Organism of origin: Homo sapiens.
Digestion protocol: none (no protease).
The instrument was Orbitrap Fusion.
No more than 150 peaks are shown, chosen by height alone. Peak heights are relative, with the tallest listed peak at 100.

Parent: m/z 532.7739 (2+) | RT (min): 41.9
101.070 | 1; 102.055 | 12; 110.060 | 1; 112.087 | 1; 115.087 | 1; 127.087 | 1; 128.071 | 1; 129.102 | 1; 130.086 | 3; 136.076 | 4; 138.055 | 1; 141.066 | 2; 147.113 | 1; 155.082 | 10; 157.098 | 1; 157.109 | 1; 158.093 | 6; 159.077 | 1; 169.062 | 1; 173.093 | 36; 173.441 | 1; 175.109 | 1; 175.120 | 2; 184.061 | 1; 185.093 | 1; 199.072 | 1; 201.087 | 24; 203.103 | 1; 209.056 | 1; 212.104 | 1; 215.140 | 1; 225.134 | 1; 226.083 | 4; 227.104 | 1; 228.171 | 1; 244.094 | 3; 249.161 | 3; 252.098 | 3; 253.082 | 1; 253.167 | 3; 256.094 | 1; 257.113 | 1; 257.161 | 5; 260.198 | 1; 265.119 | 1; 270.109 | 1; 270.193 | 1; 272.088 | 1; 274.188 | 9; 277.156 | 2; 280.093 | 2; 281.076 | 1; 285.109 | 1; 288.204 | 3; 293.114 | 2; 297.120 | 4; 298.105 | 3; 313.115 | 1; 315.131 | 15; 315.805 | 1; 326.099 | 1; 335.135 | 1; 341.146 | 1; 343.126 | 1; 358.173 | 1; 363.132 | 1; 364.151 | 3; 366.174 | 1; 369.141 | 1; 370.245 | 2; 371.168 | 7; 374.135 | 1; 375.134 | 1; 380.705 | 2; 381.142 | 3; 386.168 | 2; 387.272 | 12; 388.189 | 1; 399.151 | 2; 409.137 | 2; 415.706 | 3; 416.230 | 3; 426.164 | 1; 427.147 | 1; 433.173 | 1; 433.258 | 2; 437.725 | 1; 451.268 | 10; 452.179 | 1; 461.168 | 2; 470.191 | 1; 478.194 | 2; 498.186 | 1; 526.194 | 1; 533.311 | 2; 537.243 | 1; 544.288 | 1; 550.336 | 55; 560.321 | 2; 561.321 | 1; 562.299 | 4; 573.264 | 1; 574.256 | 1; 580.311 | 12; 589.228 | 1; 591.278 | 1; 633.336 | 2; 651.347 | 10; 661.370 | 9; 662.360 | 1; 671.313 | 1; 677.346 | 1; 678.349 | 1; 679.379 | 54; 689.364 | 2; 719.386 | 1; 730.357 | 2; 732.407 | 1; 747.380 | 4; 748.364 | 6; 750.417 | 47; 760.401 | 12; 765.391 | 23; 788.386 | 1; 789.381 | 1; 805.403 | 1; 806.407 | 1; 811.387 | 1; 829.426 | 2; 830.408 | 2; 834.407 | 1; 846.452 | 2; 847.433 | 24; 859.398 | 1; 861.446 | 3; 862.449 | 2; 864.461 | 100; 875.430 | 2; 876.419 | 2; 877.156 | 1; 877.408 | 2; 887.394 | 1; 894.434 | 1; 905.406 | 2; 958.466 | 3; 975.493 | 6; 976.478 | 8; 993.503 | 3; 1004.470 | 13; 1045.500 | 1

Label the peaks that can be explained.
imm. E at 102.055 | imm. R-17 at 112.087 | imm. Y at 136.076 | a2 at 173.093 | b2 at 201.087 | int(EN-18) at 226.083 | int(EN) at 244.094 | int(YL-28) at 249.161 | y2-17 at 257.161 | int(EY-28) at 265.119 | int(LR) at 270.193 | y2 at 274.188 | int(YL) at 277.156 | int(EY) at 293.114 | b3-18 at 297.120 | b3-17 at 298.105 | b3 at 315.131 | a4 at 358.173 | int(AEY) at 364.151 | b4-17 at 369.141 | y3-17 at 370.245 | b4 at 386.168 | y3 at 387.272 | int(YLR) at 433.258 | int(NAEY) at 478.194 | b5-17 at 498.186 | y4 at 550.336 | int(EYLR) at 562.299 | y5-18 at 661.370 | y5 at 679.379 | y6-18 at 732.407 | y6 at 750.417 | y7-18 at 846.452 | y7-17 at 847.433 | y7 at 864.461 | y8-18 at 975.493 | y8-17 at 976.478 | y8 at 993.503

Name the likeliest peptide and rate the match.
- AENAEYLRV | 99%

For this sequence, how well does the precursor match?
Theoretical m/z = 532.7722, thus error = +3.2 ppm.

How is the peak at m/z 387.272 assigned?
The peak at m/z 387.272 is y3: the last 3 residues (LRV), charge 1+.

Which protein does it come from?
Epidermal growth factor receptor (EGFR, P00533), residues 1192 to 1200.

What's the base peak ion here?
For m/z 864.461, the assignment is y7: the last 7 residues (NAEYLRV), charge 1+.